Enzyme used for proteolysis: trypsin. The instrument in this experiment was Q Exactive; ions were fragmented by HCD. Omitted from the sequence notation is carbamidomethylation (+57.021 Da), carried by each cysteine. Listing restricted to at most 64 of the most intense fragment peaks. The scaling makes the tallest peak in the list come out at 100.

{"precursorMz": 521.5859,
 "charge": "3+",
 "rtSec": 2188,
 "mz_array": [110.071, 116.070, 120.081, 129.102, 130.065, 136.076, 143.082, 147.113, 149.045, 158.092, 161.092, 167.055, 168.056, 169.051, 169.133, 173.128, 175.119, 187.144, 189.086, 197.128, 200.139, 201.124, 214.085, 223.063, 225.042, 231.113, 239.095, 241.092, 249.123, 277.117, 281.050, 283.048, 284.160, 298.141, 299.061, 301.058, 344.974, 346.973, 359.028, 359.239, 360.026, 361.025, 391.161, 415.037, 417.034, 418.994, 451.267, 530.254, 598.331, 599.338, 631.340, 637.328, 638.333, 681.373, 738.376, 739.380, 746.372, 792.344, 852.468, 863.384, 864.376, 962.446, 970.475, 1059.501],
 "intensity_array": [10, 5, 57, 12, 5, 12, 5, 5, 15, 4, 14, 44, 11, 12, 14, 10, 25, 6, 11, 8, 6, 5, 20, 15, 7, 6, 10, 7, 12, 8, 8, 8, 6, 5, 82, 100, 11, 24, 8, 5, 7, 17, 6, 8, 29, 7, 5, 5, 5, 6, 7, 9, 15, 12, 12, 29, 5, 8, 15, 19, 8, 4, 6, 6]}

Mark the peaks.
immonium F 120.08 | y1 175.12 | y7 863.38 | a2 249.12 | immonium Y 136.08 | immonium H 110.07 | y6 792.34 | b2 277.12 | y9 1059.50 | b3 391.16 | y9^2 530.25 | y8 962.45 | y1-NH3 158.09

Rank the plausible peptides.
FENLPVAGEYMHR (0.99)

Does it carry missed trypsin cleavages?
No, none.

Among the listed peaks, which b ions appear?
b2 and b3.

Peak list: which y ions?
y1, y6, y7, y8 and y9.

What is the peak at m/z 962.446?
For m/z 962.446, the assignment is y8: the last 8 residues (VAGEYMHR), charge 1+.